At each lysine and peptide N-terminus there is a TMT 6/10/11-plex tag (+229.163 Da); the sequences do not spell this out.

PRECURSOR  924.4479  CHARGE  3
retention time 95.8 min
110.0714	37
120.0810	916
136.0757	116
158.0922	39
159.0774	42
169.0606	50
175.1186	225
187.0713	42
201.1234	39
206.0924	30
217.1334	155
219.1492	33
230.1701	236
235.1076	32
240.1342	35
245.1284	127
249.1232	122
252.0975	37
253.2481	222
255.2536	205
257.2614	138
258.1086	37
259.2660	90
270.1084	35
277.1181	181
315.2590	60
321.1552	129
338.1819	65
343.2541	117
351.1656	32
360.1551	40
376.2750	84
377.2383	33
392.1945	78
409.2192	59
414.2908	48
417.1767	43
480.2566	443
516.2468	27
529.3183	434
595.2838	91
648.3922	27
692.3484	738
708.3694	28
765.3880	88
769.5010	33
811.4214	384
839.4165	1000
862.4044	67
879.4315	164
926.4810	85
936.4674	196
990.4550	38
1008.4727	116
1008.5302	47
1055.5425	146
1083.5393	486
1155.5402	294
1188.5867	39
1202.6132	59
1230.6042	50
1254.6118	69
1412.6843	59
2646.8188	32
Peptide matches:
#1 IADM[Dioxidation]FPFFEGTVFENGIDAAYR (0.90)
Elemental formula: C125[13C]4H184N27[15N]O38S; Theoretical neutral mass: 2770.3152 Da; Precursor error: +2.4 ppm; Precursor neutral mass: 2770.322 Da; Order not shown by the fragments: G10-T11
Explained peaks: immonium F (120.0810); immonium Y (136.0757); y1-NH3 (158.0922); int. GT (159.0774); y1 (175.1186); int. AD (187.0713); int. TV (201.1234); int. FP-CO (217.1334); whole tag (230.1701); int. AY (235.1076); int. FP (245.1284); int. FE-CO (249.1232); int. DAA (258.1086); int. FE (277.1181); a1 (315.2590); y2-NH3 (321.1552); y2 (338.1819); b1 (343.2541); y3-NH3 (392.1945); y3 (409.2192); b2 (414.2908); y4 (480.2566); b3 (529.3183); y5 (595.2838); b4 (692.3484); y6 (708.3694); y7 (765.3880); a5 (811.4214); b5 (839.4165); y8-NH3 (862.4044); y8 (879.4315); b6 (936.4674); y9-H2O (990.4550); y9 (1008.4727); a7 (1055.5425); b7 (1083.5393); y10 (1155.5402); a8 (1202.6132); b8 (1230.6042); y11 (1254.6118); y13 (1412.6843)

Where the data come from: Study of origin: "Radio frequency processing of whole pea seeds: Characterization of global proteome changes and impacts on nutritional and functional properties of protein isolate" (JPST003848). Sample: Lathyrus oleraceus subsp. oleraceus. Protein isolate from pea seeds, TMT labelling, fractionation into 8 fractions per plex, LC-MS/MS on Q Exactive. Recorded for this sample: material: seed protein isolate. Protein cleavage by trypsin. For these measurements the instrument was Q Exactive.